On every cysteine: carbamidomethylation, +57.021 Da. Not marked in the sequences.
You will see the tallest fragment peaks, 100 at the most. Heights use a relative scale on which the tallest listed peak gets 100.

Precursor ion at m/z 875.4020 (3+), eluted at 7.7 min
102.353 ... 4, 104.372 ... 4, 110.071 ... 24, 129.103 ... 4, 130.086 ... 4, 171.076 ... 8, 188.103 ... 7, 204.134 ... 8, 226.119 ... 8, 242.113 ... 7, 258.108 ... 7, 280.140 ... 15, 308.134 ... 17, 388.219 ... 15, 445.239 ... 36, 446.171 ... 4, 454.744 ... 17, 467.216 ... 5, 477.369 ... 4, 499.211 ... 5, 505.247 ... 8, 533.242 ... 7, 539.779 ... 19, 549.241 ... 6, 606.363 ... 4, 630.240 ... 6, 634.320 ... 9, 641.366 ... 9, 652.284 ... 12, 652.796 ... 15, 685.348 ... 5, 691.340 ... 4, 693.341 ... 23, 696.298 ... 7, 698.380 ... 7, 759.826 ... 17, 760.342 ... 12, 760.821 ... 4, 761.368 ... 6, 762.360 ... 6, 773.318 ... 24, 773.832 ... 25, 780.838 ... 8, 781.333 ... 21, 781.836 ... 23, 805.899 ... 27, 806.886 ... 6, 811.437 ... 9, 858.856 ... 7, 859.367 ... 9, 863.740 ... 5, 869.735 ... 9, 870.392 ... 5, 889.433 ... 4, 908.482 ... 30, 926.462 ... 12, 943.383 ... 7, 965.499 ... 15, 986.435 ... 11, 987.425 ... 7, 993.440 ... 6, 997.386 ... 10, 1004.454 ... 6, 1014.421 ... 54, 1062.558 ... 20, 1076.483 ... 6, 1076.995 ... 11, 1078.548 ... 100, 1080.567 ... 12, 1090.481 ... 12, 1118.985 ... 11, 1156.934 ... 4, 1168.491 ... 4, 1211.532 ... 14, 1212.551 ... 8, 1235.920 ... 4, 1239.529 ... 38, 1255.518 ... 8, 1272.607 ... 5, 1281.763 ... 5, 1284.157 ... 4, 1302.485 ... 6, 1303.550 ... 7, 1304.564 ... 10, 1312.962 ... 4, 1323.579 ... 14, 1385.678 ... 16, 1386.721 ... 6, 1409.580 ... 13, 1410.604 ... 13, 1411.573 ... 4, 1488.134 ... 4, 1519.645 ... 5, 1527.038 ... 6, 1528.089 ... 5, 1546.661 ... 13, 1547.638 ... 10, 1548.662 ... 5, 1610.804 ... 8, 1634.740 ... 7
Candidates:
  GDRGENGSP(ox)GAPGAP(ox)GHP(ox)GPP(ox)GPVGPSGK (0.70)
  another sequence or form (0.30)
Neutral mass: 2623.184 Da
Explained peaks:
  110.071 H immonium
  129.103 y1-H2O
  130.086 y1-NH3
  171.076 internal P(ox)G
  204.134 y2
  226.119 internal GAP
  242.113 internal P(ox)GA
  258.108 internal GSP(ox)
  308.134 internal P(ox)GH
  388.219 y4
  445.239 y5
  454.744 y10++
  533.242 internal PGAP(ox)GH
  539.779 y12++
  641.366 y7
  693.341 y15++
  696.298 b16-H2O++
  698.380 y8
  773.318 b8
  773.832 b17++
  805.899 y18++
  811.437 y9
  869.735 parent-NH3+++
  908.482 y10
  943.383 b10
  965.499 y11
  997.386 b11-NH3
  1014.421 b11
  1078.548 y12
  1090.481 b24++
  1118.985 b25++
  1168.491 b13
  1211.532 a14
  1239.529 b14
  1385.678 y15
  1546.661 b17
  1610.804 y18

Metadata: The digestion used trypsin. Acquisition instrument: LTQ Orbitrap Velos.